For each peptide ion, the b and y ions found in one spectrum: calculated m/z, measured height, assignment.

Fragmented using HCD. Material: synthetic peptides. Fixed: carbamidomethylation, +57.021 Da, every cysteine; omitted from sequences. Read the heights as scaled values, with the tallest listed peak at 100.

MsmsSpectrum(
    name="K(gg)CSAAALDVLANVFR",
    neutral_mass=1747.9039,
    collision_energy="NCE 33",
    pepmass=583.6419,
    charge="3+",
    x=[175.119,316.645,322.187,352.163,360.214,403.176,408.705,421.256,466.219,490.208,515.753,535.299,561.245,572.295,606.336,632.282,703.319,719.420,816.403,818.488,931.430,933.515,1030.499,1046.599],
    relInt=[8,1,10,5,3,5,7,6,17,2,5,39,6,1,100,21,53,71,9,15,45,21,14,1],
    ann=["y1","b5^2+","y2","b6^2+","y6^2+","b2","b7^2+","y3","b8^2+","b3","b9^2+","y4","b4","b10^2+","y5","b5","b6","y6","b7","y7","b8","y8","b9","y9"]
)

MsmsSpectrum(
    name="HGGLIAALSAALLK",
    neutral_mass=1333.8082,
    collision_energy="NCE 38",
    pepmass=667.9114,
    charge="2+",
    x=[147.113,195.088,252.109,260.197,310.679,365.193,367.221,373.281,410.737,444.318,446.256,478.277,481.775,515.355,549.314,602.387,620.352,715.471,733.436,786.508,820.468,857.545,891.505,962.542,970.630,1075.626,1083.714,1140.735,1188.710,1197.757],
    relInt=[62,100,50,61,23,91,34,27,34,26,9,45,12,15,38,21,69,12,32,16,18,35,22,85,19,25,4,12,4,25],
    ann=["y1","b2","b3","y2","b7^2+","b4","b8^2+","y3","b9^2+","y4","b10^2+","b5","b11^2+","y5","b6","y6","b7","y7","b8","y8","b9","y9","b10","b11","y10","b12","y11","y12","b13","y13"]
)

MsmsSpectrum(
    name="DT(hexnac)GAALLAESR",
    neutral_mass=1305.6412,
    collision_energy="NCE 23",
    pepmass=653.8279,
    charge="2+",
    x=[175.119,262.151,391.194,420.161,444.251,462.231,575.315,688.399,759.436,830.473,887.495],
    relInt=[4,29,30,2,11,92,100,74,83,15,67],
    ann=["y1","y2","y3","b2","y9^2+","y4","y5","y6","y7","y8","y9"]
)

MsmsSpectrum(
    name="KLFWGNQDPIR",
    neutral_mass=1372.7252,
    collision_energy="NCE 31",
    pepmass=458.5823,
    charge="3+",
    x=[175.119,193.132,242.186,288.203,373.703,385.256,389.255,500.283,575.334,628.341,632.355,742.384,746.398,799.406],
    relInt=[20,13,5,10,1,100,10,15,9,7,8,2,4,2],
    ann=["y1","y3^2+","b2","y2","b6^2+","y3","b3","y4","b4","y5","b5","y6","b6","y7"]
)

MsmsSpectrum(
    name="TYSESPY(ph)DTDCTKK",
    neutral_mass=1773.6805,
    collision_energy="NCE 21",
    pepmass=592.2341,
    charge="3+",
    x=[265.118,352.150,376.684,604.239,647.755,712.276,755.792,837.324],
    relInt=[19,2,1,8,12,3,100,4],
    ann=["b2","b3","y6^2+","y9^2+","y10^2+","y11^2+","y12^2+","y13^2+"]
)

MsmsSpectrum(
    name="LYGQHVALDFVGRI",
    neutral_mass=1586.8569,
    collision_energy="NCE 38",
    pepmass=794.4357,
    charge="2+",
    x=[277.155,288.203,334.176,345.224,444.293,462.235,563.822,591.361,599.294,698.362,706.388,737.894,769.399,819.472,890.509,989.578,997.510,1126.637,1144.579,1311.717],
    relInt=[23,3,9,10,6,5,10,57,22,9,28,7,4,23,100,58,5,29,1,12],
    ann=["b2","y2","b3","y3","y4","b4","y10^2+","y5","b5","b6","y6","y13^2+","b7","y7","y8","y9","b9","y10","b10","y12"]
)

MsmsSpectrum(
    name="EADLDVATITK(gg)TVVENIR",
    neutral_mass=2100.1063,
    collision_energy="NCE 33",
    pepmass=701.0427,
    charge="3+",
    x=[175.119,201.087,288.203,315.682,316.114,402.246,429.198,531.289,536.809,544.225,587.333,630.357,643.293,643.875,694.399,714.330,729.425,729.917,779.452,830.473,836.965,951.021,986.539,1072.611,1173.659,1286.743,1387.790,1458.828],
    relInt=[11,10,5,2,19,20,2,43,12,6,29,100,4,13,10,3,47,16,4,88,13,3,2,25,53,13,9,5],
    ann=["y1","b2","y2","y5^2+","b3","y3","b4","y4","y8^2+","b5","y9^2+","y5","b6","y10^2+","y11^2+","b7","y6","y12^2+","y13^2+","y7","y14^2+","y16^2+","y17^2+","y8","y9","y10","y11","y12"]
)

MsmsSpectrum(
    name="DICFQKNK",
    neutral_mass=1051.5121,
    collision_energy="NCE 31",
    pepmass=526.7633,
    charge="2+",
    x=[147.113,229.118,261.156,389.149,389.251,412.708,469.250,517.309,536.217,664.378,792.371,824.408,906.414],
    relInt=[11,22,21,24,19,78,36,16,2,48,1,100,4],
    ann=["y1","b2","y2","b3","y3","y6^2+","y7^2+","y4","b4","y5","b6","y6","b7"]
)

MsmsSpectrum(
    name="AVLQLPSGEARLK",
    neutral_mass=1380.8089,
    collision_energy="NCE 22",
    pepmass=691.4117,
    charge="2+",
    x=[412.255,525.340,606.359,857.484],
    relInt=[29,29,29,100],
    ann=["b4","b5","y11^2+","y8"]
)

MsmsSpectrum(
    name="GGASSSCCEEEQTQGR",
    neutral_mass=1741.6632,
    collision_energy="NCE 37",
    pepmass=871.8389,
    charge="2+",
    x=[115.050,175.119,186.087,232.140,273.119,360.151,360.199,461.247,589.305,718.348,847.390,976.433,1136.464,1296.494,1383.526,1470.558,1557.590],
    relInt=[7,24,42,59,25,7,50,82,63,74,83,73,100,70,76,36,8],
    ann=["b2","y1","b3","y2","b4","b5","y3","y4","y5","y6","y7","y8","y9","y10","y11","y12","y13"]
)

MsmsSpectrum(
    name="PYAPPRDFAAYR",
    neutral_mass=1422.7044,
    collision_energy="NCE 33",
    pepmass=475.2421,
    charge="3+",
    x=[175.119,261.123,332.160,449.730,480.257,498.257,526.266,546.783,582.301,627.325,663.833,742.352],
    relInt=[9,13,4,1,1,7,1,50,89,7,100,3],
    ann=["y1","b2","b3","y7^2+","y4","y8^2+","b5","y9^2+","y10^2+","y5","y11^2+","y6"]
)

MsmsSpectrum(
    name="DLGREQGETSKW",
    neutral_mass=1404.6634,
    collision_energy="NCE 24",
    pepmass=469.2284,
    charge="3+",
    x=[205.097,229.118,261.140,333.192,420.224,521.272,560.773,571.283,589.283,645.826,650.314,699.342,707.336],
    relInt=[2,10,1,2,2,8,2,2,100,1,1,1,4],
    ann=["y1","b2","y4^2+","y2","y3","y4","y9^2+","b5","y10^2+","y11^2+","y5","b6","y6"]
)

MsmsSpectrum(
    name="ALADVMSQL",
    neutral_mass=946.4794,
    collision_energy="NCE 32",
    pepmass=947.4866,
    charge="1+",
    x=[185.128,256.166,260.160,347.193,371.193,470.261,478.233,601.301,688.333,816.392],
    relInt=[48,15,17,11,100,67,13,17,11,5],
    ann=["b2","b3","y2","y3","b4","b5","y4","b6","b7","b8"]
)